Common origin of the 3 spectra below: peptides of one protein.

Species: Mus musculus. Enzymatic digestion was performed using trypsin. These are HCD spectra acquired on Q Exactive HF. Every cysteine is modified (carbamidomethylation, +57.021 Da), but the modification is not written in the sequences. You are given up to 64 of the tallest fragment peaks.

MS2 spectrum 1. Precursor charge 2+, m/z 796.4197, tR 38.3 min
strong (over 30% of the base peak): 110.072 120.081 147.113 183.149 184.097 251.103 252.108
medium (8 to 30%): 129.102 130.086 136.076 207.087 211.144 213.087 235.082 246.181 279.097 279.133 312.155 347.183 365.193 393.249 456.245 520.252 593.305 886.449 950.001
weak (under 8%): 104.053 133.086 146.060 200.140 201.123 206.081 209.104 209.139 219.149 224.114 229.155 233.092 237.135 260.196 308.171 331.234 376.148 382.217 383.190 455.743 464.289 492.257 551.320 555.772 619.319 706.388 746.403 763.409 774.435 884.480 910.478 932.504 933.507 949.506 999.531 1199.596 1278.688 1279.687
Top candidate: HNLK[Succinyl]LGFMSAFVK
Est. probability: 0.99
Ion assignments: 147.11: y1, 246.18: y2, 393.25: y3, 464.29: y4, 551.32: y5, 886.45: y8, 999.53: y9, 252.11: b2, 365.19: b3, 593.31: b4, 706.39: b5, 763.41: b6, 910.48: b7, 455.74: b7^2, 1199.60: b10, 129.10: y1-18, 130.09: y1-17, 229.16: y2-17, 235.08: b2-17, 347.18: b3-18, 555.77: b9-18^2, 224.11: a2, 456.25: NLK[Succinyl] internal, 104.05: M immonium, 110.07: H immonium, 120.08: F immonium

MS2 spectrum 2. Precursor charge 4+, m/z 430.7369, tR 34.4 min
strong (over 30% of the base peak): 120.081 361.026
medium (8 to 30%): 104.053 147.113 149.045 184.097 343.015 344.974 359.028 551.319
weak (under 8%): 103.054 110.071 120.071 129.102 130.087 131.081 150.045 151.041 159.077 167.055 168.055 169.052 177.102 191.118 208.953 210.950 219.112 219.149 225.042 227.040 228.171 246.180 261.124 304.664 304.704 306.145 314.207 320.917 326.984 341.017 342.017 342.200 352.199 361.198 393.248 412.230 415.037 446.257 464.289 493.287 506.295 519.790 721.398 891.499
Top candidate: KHNLK[Succinyl]LGFMSAFVK
Est. probability: 0.85
Close rivals: K[Succinyl]HNLKLGFMSAFVK 0.15
The doubt is over which residue is modified.
Ion assignments (top candidate): 147.11: y1, 246.18: y2, 393.25: y3, 464.29: y4, 551.32: y5, 493.29: b4, 721.40: b5, 361.20: b5^2, 891.50: b7, 446.26: b7^2, 519.79: b8^2, 129.10: y1-18, 130.09: y1-17, 228.17: y2-18, 352.20: b5-18^2, 306.15: SAF internal, 104.05: M immonium, 110.07: H immonium, 120.08: F immonium

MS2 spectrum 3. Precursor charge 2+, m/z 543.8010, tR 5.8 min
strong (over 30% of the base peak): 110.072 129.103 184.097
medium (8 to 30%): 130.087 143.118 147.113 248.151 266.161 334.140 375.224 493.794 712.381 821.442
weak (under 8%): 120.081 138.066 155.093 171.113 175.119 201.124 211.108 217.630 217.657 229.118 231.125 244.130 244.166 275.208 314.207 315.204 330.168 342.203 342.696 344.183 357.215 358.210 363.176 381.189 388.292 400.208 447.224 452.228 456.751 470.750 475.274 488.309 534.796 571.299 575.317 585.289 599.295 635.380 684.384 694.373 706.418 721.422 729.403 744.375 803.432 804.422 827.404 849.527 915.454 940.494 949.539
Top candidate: HKDAFLK[Succinyl]K
Est. probability: 0.99
Ion assignments: 147.11: y1, 375.22: y2, 488.31: y3, 635.38: y4, 706.42: y5, 821.44: y6, 949.54: y7, 475.27: y7^2, 266.16: b2, 381.19: b3, 452.23: b4, 599.30: b5, 712.38: b6, 940.49: b7, 470.75: b7^2, 129.10: y1-18, 130.09: y1-17, 357.22: y2-18, 803.43: y6-18, 804.42: y6-17, 248.15: b2-18, 363.18: b3-18, 694.37: b6-18, 571.30: a5, 684.38: a6, 534.80: prec-18^2, 244.13: KD internal, 314.21: LK[Succinyl]-28 internal, 334.14: DAF internal, 342.20: LK[Succinyl] internal, 447.22: DAFL internal, 110.07: H immonium, 120.08: F immonium

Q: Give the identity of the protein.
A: Dihydrolipoyllysine-residue succinyltransferase component of 2-oxoglutarate dehydrogenase complex, mitochondrial (Dlst, Q9D2G2).

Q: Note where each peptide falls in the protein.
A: HKDAFLKK (267-274), KHNLKLGFMSAFVK (274-287), HNLKLGFMSAFVK (275-287).

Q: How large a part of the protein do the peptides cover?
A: Out of 454 residues, 21; that is 5%.